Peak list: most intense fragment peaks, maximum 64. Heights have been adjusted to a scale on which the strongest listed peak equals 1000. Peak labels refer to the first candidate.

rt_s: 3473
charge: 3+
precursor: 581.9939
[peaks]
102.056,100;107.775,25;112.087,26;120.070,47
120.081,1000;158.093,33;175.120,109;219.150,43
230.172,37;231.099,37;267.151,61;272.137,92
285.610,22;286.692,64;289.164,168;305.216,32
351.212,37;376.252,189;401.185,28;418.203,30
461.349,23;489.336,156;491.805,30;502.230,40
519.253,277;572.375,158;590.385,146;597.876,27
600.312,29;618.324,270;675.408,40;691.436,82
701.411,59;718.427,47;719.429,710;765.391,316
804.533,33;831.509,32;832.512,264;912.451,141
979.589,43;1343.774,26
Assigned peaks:
175.120	y1 +R
289.164	y2 +N
418.203	y3 +E
519.253	y4 +T
618.324	y5 +V
765.391	y6 +F
912.451	y7 +F
376.252	b1 +[TMTpro]-A
489.336	b2 +L
590.385	b3 +T
719.429	b4 +E
832.512	b5 +L
979.589	b6 +F
158.093	y1-NH3
272.137	y2-NH3
502.230	y4-NH3
600.312	y5-H2O
572.375	b3-H2O
701.411	b4-H2O
461.349	a2
691.436	a4
231.099	internal TE
102.056	Imm-E
112.087	Imm-R-NH3
120.081	Imm-F
305.216	cleaved tag
Plausible peptides:
- [TMTpro]-ALTELFFVTENR, probability 0.99
Modifications: a TMTpro tag on the N-terminus | Chemical formula: C74[13C]7H127N17[15N]2O23 | Mass error: +4.1 ppm | Share of listed intensity explained: 88% | Bond coverage: 11 of 11 | From protein: Zinc finger ZZ-type and EF-hand domain-containing protein 1 (Zzef1, Q5SSH7) | Location: 2861-2872 | Taxon: Mus musculus | Measured neutral mass: 1742.960 Da

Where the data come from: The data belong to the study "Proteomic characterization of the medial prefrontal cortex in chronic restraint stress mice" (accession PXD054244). The sample is from Mus musculus. Sample conditions: material: medial prefrontal cortex. Proteins were cut into peptides with trypsin. The mass spectrometer used for acquisition was Orbitrap Fusion Lumos.